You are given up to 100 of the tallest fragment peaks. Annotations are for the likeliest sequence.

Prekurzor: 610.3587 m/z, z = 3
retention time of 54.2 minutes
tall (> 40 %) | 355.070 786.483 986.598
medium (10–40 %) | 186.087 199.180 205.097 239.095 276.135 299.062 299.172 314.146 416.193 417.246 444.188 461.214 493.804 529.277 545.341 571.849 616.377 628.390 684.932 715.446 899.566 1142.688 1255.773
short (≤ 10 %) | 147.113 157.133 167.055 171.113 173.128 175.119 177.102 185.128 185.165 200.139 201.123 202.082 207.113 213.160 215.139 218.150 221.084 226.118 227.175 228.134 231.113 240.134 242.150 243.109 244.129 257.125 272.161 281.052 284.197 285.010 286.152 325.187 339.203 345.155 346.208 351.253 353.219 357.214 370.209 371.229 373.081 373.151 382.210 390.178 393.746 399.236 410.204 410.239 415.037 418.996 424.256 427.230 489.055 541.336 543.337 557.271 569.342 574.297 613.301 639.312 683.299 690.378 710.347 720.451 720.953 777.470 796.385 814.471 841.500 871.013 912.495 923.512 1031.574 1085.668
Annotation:
786.483 y9
986.598 y11
205.097 b2
628.390 y14++
1142.688 y13
715.446 y8
616.377 y7
571.849 y13++
1255.773 y14
899.566 y10
186.087 int. AN
545.341 y6
493.804 y11++
314.146 int. GANA
444.188 b5-NH3
299.172 int. NAI
684.932 y15++
417.246 y5
199.180 int. IL-CO
461.214 b5
276.135 b3
373.151 b4-NH3
177.102 a2
147.113 y1
157.133 int. AI-CO
257.125 int. ANA
243.109 int. GAN
227.175 int. IL
200.139 y2-H2O
284.197 int. ILG
226.118 int. GVS-H2O
346.208 y4
201.123 y2-NH3
720.953 y16++ 13C
185.128 int. AI
720.451 y16++
390.178 b4
218.150 y2
171.113 int. LG
1085.668 y12
557.271 b6-NH3
393.746 y9++
841.500 y19++
244.129 int. GVS
357.214 int. LGVS
242.150 int. AVA
370.209 int. ANAI
912.495 b10-H2O
543.337 y12++
574.297 b6
777.470 y17++
272.161 y3-NH3
371.229 int. VSLA
Assignment: FGANAILGVSLAVAKAGAAK
Posterior probability: 0.99
Mods: none; Formula: C83H141N23O23; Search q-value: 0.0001; From protein: Enolase (Eno, P15007); Protein's organism: Drosophila melanogaster; Precursor neutral mass: 1828.054 Da; Residues whose order the peaks leave open: G17-A18

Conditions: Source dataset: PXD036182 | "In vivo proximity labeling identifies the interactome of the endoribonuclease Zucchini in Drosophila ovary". Organism of origin: Drosophila melanogaster. Conditions of this sample: material: ovary; genotype: transgenic Zucchini-TurboID; treatment: bait: Zucchini-TurboID; extract: streptavidin-enriched biotinylated peptides. Digestion was done with trypsin. Note that the data were acquired on Orbitrap Eclipse with HCD fragmentation.